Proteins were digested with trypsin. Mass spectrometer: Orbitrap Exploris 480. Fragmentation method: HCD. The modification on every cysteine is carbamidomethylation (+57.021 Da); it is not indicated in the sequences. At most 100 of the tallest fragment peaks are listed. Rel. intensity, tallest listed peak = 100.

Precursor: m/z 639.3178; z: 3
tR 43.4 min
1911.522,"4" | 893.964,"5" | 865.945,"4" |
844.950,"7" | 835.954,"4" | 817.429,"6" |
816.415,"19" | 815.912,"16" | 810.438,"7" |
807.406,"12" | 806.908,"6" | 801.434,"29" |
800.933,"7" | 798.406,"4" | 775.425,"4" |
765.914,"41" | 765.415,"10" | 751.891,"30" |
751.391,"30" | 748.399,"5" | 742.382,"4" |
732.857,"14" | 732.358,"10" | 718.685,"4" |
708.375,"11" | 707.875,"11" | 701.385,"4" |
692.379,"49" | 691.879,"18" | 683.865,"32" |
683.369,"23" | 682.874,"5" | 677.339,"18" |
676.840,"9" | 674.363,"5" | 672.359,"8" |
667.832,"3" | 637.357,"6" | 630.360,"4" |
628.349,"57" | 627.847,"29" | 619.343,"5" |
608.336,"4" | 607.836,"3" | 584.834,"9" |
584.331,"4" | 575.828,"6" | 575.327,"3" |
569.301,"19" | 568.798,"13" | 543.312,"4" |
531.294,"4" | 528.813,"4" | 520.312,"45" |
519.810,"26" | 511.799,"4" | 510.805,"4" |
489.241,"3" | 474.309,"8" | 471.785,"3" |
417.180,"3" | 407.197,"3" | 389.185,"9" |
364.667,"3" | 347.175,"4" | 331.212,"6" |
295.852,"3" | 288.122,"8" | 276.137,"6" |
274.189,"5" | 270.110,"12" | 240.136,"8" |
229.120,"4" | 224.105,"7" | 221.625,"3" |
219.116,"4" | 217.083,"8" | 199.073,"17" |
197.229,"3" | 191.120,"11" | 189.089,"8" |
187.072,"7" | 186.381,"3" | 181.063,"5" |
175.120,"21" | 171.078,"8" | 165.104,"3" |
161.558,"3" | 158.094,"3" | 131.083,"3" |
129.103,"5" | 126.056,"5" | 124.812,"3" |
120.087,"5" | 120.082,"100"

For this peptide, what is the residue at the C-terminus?
Arginine (R)

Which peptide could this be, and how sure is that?
EGVESAEERLGEVAEGVR (very high, 99%)

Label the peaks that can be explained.
y1-NH3 158.094
y1 175.120
b2 187.072
y4-H2O++ 221.625
y2 274.189
y3 331.212
y5 531.294
y10++ 543.312
y11++ 607.836
y11++ isotope 608.336
y6 630.360
y12++ 672.359
y13++ 707.875
y13++ isotope 708.375
y7-NH3 742.382
y14++ 751.391
y14++ isotope 751.891
y8-H2O 798.406
y15-H2O++ 806.908
y15-NH3++ 807.406
y15++ 815.912
y8 816.415
y17++ 893.964

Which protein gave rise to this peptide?
Ankyrin-1-like isoform X1 (LOC113497879, A0A7E5VYS0), residues 2522 to 2539.

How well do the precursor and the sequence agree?
m/z (calc) = 639.3167; error = +1.7 ppm.